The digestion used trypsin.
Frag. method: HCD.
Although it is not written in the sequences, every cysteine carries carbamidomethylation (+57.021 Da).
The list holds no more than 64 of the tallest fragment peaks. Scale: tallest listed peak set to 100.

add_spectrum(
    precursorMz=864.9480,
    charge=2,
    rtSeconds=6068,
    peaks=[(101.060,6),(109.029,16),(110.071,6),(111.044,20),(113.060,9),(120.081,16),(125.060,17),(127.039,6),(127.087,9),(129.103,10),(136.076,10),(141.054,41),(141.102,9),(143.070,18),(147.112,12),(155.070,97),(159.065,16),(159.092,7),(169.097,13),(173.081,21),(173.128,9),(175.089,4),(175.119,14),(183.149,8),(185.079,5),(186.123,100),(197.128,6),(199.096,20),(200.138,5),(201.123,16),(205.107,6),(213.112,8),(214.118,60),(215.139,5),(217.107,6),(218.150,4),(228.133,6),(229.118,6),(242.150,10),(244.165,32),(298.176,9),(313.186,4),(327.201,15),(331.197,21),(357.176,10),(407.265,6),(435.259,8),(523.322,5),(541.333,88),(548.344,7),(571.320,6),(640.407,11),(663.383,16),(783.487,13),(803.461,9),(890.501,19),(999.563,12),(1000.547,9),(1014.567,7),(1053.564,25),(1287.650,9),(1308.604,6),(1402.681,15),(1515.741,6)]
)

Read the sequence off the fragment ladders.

Precursor m/z 864.9480, charge 2+, neutral mass 1727.881 Da.

With water plus a proton (19.018) as the starting point, the y ladder from the C-terminus reads:
y1 147.112: +128.094 = K
y2 244.165: +97.053 = P
y3 331.197: +87.032 = S
y5 541.333: +210.136 = a gap, perhaps L/I + P
y6 640.407: +99.074 = V
y7 803.461: +163.054 = Y
y8 890.501: +87.040 = S
y9 1053.564: +163.063 = Y
y11 1287.650: +234.086 = a gap, perhaps A + Y, or F + S, or M(+15.99) + S
y12 1402.681: +115.031 = D
From: last y ion; to: whole peptide (MH+); difference: 326.21 = an unread stretch

b series, read from the N-terminus, beginning at a proton (1.007):
b2 214.118: +213.111 = a gap, perhaps G + R, or N + V
b3 327.201: +113.083 = L/I

Together the steps give <213.111>LD<234.086>YSYV<210.136>SPK, with each open stretch written as its mass. Each L may be isoleucine.

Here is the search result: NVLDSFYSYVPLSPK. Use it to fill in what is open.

The gap of 213.111 is NV, calculated 213.111.
The gap of 234.086 is SF, calculated 234.100.
The gap of 210.136 is PL, calculated 210.137.
Calculated mass 1727.877 Da; observed 1727.881 Da.

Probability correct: 0.99
Peak identities: 120.081 [Imm-F]; 129.103 [y1-H2O]; 136.076 [Imm-Y]; 147.112 [y1]; 173.128 [int(LS-CO)]; 186.123 [a2]; 197.128 [int(VP)]; 201.123 [int(LS)]; 214.118 [b2]; 229.118 [int(LD)]; 244.165 [y2]; 298.176 [int(PLS)]; 313.186 [y3-H2O]; 327.201 [b3]; 331.197 [y3]; 523.322 [y5-H2O]; 541.333 [y5]; 640.407 [y6]; 803.461 [y7]; 890.501 [y8]; 1053.564 [y9]; 1287.650 [y11]; 1402.681 [y12]